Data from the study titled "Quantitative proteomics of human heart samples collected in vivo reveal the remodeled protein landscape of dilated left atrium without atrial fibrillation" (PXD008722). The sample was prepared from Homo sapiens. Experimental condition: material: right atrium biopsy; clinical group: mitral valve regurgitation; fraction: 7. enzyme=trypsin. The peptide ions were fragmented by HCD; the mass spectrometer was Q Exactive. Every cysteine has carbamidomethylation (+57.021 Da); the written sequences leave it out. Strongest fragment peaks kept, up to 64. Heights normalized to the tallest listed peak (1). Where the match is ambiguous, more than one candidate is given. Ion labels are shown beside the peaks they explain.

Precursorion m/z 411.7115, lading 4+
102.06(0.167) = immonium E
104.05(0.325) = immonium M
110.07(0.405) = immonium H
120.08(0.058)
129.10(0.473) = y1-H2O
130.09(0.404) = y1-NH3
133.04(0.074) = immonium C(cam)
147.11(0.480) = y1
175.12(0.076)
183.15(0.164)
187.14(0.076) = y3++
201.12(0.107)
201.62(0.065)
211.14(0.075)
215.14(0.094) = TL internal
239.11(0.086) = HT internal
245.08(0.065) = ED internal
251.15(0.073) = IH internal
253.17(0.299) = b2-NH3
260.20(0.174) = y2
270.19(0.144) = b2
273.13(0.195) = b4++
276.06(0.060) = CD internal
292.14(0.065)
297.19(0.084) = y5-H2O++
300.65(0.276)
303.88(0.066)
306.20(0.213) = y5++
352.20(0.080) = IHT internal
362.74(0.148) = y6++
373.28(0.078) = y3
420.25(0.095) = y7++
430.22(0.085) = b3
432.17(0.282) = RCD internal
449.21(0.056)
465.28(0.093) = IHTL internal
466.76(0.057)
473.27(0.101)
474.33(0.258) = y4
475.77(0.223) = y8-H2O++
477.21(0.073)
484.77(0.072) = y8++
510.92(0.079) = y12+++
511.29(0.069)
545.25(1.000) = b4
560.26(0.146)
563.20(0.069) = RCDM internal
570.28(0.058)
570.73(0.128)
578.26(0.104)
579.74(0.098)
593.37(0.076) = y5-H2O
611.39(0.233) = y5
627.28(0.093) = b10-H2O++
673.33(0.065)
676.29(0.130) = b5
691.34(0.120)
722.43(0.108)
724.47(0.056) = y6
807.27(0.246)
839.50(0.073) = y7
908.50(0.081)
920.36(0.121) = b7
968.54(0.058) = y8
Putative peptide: IRCDMEDIHTLLK (prob. 99%)
Monoisotopic mass: 1642.8171 Da | Precursor error: -0.1 ppm | Bond coverage: 12 of 12 | Protein: TBC1 domain family member 4 (TBC1D4, O60343) | Order not shown by the fragments: none